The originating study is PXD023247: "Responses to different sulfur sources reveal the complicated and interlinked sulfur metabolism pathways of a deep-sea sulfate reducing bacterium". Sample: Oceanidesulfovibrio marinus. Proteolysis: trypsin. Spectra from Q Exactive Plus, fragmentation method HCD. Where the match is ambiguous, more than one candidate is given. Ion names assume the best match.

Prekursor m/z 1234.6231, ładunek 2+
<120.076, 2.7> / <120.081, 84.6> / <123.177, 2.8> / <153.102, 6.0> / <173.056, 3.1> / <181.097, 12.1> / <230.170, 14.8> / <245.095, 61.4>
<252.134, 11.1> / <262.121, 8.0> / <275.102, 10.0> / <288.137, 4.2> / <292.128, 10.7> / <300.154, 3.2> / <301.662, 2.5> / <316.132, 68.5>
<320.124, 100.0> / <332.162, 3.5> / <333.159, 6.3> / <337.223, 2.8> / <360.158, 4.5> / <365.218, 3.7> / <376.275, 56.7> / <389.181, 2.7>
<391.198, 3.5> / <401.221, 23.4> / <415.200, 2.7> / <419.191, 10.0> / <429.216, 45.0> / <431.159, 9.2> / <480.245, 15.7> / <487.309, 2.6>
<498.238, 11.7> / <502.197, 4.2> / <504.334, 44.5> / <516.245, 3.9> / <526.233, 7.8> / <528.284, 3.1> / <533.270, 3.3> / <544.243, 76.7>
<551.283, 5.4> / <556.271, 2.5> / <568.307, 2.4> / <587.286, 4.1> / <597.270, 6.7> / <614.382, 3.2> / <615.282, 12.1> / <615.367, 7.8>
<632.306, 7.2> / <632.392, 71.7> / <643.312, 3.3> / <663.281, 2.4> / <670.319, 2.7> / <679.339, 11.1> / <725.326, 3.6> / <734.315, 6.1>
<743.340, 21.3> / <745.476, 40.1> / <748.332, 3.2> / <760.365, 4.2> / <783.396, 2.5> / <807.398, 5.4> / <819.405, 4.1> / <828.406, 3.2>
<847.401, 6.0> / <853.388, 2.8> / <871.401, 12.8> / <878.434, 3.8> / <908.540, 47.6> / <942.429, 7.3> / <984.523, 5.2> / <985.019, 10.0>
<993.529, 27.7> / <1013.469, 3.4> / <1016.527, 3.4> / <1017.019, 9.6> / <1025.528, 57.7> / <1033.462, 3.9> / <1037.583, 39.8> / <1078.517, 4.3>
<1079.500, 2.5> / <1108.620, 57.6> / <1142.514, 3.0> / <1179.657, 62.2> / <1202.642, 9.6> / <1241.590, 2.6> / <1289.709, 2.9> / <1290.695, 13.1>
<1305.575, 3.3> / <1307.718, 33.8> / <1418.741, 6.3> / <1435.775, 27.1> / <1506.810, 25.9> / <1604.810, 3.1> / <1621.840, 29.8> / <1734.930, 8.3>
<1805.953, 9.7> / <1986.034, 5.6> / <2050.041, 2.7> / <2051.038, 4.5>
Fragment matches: {"y1 +K(+229.16)": 376.275, "y2 +Q": 504.334, "y3 +Q": 632.392, "y4 +I": 745.476, "y5 +Y": 908.540, "y6 +E": 1037.583, "y7 +A": 1108.620, "y8 +A": 1179.657, "y9 +Q": 1307.718, "y10 +Q": 1435.775, "y11 +A": 1506.810, "y12 +D": 1621.840, "y13 +L": 1734.930, "y14 +A": 1805.953, "y16 +PM(+15.99)": 2050.041, "y16^2+": 1025.528, "b2 +DG": 173.056, "b3 +F": 320.124, "b4 +V": 419.191, "b5 +P": 516.245, "b6 +M(+15.99)": 663.281, "b7 +A": 734.315, "b8 +L": 847.401, "b10 +DA": 1033.462, "y2-17": 487.309, "y3-18": 614.382, "y3-17": 615.367, "y9-18": 1289.709, "y9-17": 1290.695, "y10-17": 1418.741, "y12-17": 1604.810, "y16-64^2+": 993.529, "y16-18^2+": 1016.527, "y16-17^2+": 1017.019, "b5-18": 498.238, "b7-64": 670.319, "a3": 292.128, "a4": 391.198, "a8": 819.405, "PM(+15.99) internal": 245.095, "ALD internal": 300.154, "PM(+15.99)A internal": 316.132, "M(+15.99)AL internal": 332.162, "GFVP internal": 401.221, "VPM(+15.99)A internal": 415.200, "PM(+15.99)AL internal": 429.216, "YIQQ internal": 533.270, "PM(+15.99)ALD internal": 544.243, "PM(+15.99)ALDA internal": 615.282, "imm(F)": 120.081, "tag ion": 230.170, "y16 M+1": 2051.038}
Peptide: DGFVPM(+15.99)ALDAQQAAEYIQQK(+229.16), 99%
Mods: oxidation on M6 and a TMT 6/10/11-plex tag on K20
Formula: C106[13C]4H171N26[15N]O35S
Calculated monoisotopic mass: 2467.2256 Da
Error: +2.4 ppm
Intensity explained: 82%
Backbone bonds with an ion: 18 of 19
Organism: Oceanidesulfovibrio marinus
Neutral mass: 2467.232 Da
Residues the ladder does not order: D1-G2